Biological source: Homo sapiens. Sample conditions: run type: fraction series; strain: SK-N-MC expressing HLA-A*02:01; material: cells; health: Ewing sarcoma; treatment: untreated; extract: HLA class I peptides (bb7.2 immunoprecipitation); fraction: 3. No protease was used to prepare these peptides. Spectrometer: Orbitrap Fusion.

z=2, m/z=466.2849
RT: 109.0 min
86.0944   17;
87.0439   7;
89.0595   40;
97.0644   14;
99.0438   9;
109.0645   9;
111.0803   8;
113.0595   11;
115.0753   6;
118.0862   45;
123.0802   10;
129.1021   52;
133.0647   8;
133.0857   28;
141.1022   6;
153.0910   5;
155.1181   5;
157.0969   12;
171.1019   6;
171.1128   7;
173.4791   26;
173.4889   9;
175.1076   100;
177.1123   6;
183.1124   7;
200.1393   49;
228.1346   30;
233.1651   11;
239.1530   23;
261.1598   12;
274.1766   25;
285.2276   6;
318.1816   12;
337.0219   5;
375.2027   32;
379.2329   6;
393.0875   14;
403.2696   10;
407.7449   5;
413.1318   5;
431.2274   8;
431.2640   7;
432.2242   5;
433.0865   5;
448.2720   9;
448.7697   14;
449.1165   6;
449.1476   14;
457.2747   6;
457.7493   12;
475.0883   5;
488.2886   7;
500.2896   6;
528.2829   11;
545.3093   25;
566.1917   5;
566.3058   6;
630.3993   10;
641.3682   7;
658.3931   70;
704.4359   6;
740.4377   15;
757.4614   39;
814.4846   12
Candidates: {"NIFIGIVGV": 0.99}
Modifications: none; Monoisotopic mass: 930.5539 Da; Precursor error: +1.5 ppm
Identified fragments: 86.0944: immonium L/I, 118.0862: y1, 157.0969: y2-H2O, 171.1128: int IG, 175.1076: y2, 200.1393: a2, 228.1346: b2, 233.1651: int IF-CO, 261.1598: int IF, 274.1766: y3, 318.1816: int FIG, 375.2027: b3, 431.2640: int IFIG, 457.2747: precursor-H2O²⁺, 488.2886: b4, 528.2829: b5-NH3, 545.3093: b5, 630.3993: a6, 641.3682: b6-NH3, 658.3931: b6, 704.4359: y7, 740.4377: b7-NH3, 757.4614: b7, 814.4846: b8